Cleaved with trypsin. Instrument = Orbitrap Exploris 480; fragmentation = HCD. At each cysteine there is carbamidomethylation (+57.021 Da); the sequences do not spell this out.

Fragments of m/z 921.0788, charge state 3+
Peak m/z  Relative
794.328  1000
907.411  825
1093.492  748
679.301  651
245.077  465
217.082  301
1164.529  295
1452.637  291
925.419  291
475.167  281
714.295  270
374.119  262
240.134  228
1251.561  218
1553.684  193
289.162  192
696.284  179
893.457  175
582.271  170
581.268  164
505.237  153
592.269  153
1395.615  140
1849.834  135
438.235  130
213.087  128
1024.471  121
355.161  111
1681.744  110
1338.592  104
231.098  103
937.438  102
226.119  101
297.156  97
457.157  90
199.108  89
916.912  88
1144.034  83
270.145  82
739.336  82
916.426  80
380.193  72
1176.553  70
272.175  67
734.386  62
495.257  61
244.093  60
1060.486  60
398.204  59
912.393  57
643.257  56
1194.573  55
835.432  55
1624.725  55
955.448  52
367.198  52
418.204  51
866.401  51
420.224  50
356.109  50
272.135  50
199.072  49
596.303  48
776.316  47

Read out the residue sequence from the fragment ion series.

A precursor at m/z 921.0788 with charge 3+ means a neutral mass of 2760.215 Da.

y ions read from the C-terminal end; the starting point is water plus a proton (19.018):
y2 289.162: +270.144 = possibly N + R (order not shown)
y3 418.204: +129.042 = E
y4 505.237: +87.033 = S
y5 592.269: +87.032 = S
y6 679.301: +87.032 = S
y7 794.328: +115.027 = D
y8 907.411: +113.083 = L/I
y9 1093.492: +186.081 = W
y10 1164.529: +71.037 = A
y11 1251.561: +87.032 = S
y12 1338.592: +87.031 = S
y13 1395.615: +57.023 = G
y14 1452.637: +57.022 = G
y15 1553.684: +101.047 = T
y16 1624.725: +71.041 = A
y17 1681.744: +57.019 = G
y19 1849.834: +168.090 = possibly A + P (order not shown)
The last y ion falls 911.39 short of MH+, which corresponds to a gap (residues unknown)

b series (read from the N-terminus; start 1.007, a proton):
b2 245.077: +244.070 = possibly D + E, or M(+15.99) + P (order not shown)
b3 374.119: +129.042 = E
b4 475.167: +101.048 = T
b6 643.257: +168.090 = possibly A + P (order not shown)
b7 714.295: +71.038 = A
b9 912.393: +198.098 = possibly P + T (order not shown)

Sequence with mass gaps: [244.070]ET[168.090]A[198.098][168.090]GATGGSSAWLDSSSE[270.144]. I and L are not distinguished.

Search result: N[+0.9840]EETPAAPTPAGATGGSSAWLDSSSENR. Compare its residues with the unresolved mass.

- N[+0.9840]E: calculated 244.070, observed 244.070
- PA: calculated 168.090, observed 168.090
- PT: calculated 198.100, observed 198.098
- PA: calculated 168.090, observed 168.090
- NR: calculated 270.144, observed 270.144
The peptide's calculated mass is 2760.211 Da.

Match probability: 0.95
Peak assignments: 289.162 = y2 +NR, 418.204 = y3 +E, 505.237 = y4 +S, 592.269 = y5 +S, 679.301 = y6 +S, 794.328 = y7 +D, 907.411 = y8 +L, 1093.492 = y9 +W, 1164.529 = y10 +A, 1251.561 = y11 +S, 1338.592 = y12 +S, 1395.615 = y13 +G, 1452.637 = y14 +G, 1553.684 = y15 +T, 1624.725 = y16 +A, 1681.744 = y17 +G, 1849.834 = y19 +PA, 925.419 = y19(2+), 1024.471 = y21(2+) +PT, 1144.034 = y24(2+) +PAA, 245.077 = b2 +N[+0.9840]E, 374.119 = b3 +E, 475.167 = b4 +T, 643.257 = b6 +PA, 714.295 = b7 +A, 912.393 = b9 +PT, 272.135 = y2-17, 776.316 = y7-18, 916.912 = y19-17(2+), 356.109 = b3-18, 457.157 = b4-18, 696.284 = b7-18, 217.082 = a2, 199.108 = internal TP, 213.087 = internal ET-18, 226.119 = internal PAG, 231.098 = internal ET, 240.134 = internal PAA, 244.093 = internal EN, 270.145 = internal TPA, 297.156 = internal PAGA, 367.198 = internal APTP, 398.204 = internal PAGAT, 438.235 = internal PAAPT, 495.257 = internal PTPAGA